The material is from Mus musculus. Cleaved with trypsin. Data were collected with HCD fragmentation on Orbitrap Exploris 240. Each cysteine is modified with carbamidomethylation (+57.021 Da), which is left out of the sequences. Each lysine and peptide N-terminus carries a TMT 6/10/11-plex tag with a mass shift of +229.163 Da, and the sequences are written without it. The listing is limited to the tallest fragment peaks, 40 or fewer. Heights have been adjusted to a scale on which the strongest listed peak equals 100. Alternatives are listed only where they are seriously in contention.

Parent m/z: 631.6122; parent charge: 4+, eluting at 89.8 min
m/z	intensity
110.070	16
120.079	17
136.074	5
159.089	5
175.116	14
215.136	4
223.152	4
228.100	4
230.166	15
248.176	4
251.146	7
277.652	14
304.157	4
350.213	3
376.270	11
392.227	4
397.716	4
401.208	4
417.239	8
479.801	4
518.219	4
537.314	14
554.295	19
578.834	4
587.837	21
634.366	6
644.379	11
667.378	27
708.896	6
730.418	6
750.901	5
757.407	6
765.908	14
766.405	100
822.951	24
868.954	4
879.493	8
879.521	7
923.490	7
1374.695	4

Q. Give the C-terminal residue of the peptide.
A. Arginine, i.e. R.

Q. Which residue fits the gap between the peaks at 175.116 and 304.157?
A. The difference is 129.041, which corresponds to glutamate (E), residue mass 129.043.

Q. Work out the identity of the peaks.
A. 175.116 (y1 +R), 304.157 (y2 +E), 417.239 (y3 +L), 554.295 (y4 +H), 277.652 (y4^2), 667.378 (y5 +L), 879.521 (y7 +LV), 479.801 (b5^2), 537.314 (b6^2 +D), 587.837 (b7^2 +T), 644.379 (b8^2 +I), 708.896 (b9^2 +E), 766.405 (b10^2 +D), 822.951 (b11^2 +I), 879.493 (b12^2 +L), 578.834 (b7-H2O^2), 757.407 (b10-H2O^2), 215.136 (internal TI), 223.152 (internal LH-CO), 251.146 (internal LH), 350.213 (internal VLH), 110.070 (imm. H), 230.166 (intact tag)

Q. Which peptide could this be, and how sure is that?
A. LNSGKDTIEDILVLHLER [high]